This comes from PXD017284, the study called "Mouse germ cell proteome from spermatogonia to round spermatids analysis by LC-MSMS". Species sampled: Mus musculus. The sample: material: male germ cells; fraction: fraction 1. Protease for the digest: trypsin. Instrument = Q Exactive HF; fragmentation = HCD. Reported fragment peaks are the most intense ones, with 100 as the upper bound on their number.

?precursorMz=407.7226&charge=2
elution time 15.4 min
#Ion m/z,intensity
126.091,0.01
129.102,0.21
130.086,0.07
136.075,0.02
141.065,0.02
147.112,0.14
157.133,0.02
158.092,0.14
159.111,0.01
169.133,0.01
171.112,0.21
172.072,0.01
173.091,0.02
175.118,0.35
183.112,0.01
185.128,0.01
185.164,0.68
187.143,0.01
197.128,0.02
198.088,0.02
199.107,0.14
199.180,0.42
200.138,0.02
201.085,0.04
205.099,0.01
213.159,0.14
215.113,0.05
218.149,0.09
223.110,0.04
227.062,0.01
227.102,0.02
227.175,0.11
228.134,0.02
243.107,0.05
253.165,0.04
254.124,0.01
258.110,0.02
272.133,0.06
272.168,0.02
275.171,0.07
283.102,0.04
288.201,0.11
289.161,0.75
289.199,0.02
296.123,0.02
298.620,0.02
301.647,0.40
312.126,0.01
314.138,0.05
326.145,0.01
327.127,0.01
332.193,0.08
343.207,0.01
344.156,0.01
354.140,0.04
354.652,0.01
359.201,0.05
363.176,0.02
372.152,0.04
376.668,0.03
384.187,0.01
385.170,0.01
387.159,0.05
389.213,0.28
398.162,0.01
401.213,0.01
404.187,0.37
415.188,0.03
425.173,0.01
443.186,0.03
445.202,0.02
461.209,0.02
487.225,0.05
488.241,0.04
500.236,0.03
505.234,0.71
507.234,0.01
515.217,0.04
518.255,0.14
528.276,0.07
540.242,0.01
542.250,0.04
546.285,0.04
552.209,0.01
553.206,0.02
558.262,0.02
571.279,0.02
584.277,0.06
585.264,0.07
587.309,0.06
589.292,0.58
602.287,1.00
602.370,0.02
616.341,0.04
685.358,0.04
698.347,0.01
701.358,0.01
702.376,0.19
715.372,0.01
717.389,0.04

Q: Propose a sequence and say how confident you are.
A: IVPTDGGR
How sure: almost certain
Lower-ranked matches: none

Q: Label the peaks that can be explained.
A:
* 175.118 = y(1)
* 289.161 = y(3)
* 404.187 = y(4)
* 505.234 = y(5)
* 602.287 = y(6)
* 301.647 = y(6)^2
* 701.358 = y(7)
* 213.159 = b(2)
* 158.092 = y(1)-17
* 215.113 = y(2)-17
* 272.133 = y(3)-17
* 387.159 = y(4)-17
* 487.225 = y(5)-18
* 584.277 = y(6)-18
* 585.264 = y(6)-17
* 185.164 = a(2)
* 169.133 = internal VP-28
* 171.112 = internal PT-28
* 197.128 = internal VP
* 199.107 = internal PT

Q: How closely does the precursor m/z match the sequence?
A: Calculated m/z 407.7245 implies an error of -4.7 ppm.

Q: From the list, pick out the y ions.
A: y1, y3, y4, y5, y6 and y7.

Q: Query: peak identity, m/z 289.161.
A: m/z 289.161 is y(3): the last 3 residues (GGR), charge 1+.